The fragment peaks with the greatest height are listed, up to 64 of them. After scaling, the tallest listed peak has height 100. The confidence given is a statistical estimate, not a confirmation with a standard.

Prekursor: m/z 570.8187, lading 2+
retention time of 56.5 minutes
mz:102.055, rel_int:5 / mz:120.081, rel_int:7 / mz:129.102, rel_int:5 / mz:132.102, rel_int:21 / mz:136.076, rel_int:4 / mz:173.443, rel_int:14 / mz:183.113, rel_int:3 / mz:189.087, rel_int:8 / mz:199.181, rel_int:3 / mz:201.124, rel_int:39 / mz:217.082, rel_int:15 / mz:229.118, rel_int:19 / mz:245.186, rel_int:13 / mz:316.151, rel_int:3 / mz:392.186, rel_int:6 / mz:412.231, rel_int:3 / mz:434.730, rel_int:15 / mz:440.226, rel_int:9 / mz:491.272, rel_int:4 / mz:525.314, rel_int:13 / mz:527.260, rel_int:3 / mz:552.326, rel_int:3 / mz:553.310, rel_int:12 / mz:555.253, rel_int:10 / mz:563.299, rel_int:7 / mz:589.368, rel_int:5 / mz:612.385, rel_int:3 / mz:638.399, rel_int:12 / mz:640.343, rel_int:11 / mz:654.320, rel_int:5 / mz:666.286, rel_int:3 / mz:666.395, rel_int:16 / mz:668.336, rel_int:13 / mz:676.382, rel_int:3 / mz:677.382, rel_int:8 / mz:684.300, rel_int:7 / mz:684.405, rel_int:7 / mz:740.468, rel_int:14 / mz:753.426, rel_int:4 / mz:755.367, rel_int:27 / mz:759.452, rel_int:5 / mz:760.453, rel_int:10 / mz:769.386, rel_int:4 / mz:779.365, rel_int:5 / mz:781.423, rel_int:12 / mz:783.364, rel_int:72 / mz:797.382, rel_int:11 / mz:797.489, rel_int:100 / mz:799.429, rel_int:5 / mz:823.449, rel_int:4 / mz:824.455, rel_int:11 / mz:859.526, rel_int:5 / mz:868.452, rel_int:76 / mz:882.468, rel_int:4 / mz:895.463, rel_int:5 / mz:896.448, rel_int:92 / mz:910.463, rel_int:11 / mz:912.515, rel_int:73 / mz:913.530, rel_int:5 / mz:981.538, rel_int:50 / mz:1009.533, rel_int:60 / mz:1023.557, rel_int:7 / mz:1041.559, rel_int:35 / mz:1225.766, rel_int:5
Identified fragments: y1+ +I = 132.10, y2+ +L = 245.19, y6+ = 740.47, y7+ +G = 797.49, y8+ +D = 912.52, y9+ +E = 1041.56, b2+ +VE = 229.12, b6+ = 654.32, b7+ +E = 783.36, b7++ = 392.19, b8+ +I = 896.45, b9+ +L = 1009.53, y9-H2O+ = 1023.56, a2+ = 201.12, a3+ = 316.15, a7+ = 755.37, a8+ = 868.45, a9+ = 981.54, GPRE internal = 440.23, E immonium = 102.06
Peptide matches:
#1 VEDGPREILI [near certain, 99%]
Modified residues: none
Molecular formula: C50H85N13O17
Monoisotopic mass: 1139.6186 Da
Mass error: +3.7 ppm
Share of listed intensity explained: 69%
From protein: Neurochondrin (NCDN, Q9UBB6)
Species: Homo sapiens
Precursor neutral mass: 1139.623 Da
Order not fixed by the main ion series: P5-R6

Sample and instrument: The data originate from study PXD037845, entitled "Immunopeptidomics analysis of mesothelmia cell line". Organism of origin: Homo sapiens. Protease treatment was omitted before the peptides were measured. Instrument: Orbitrap Fusion.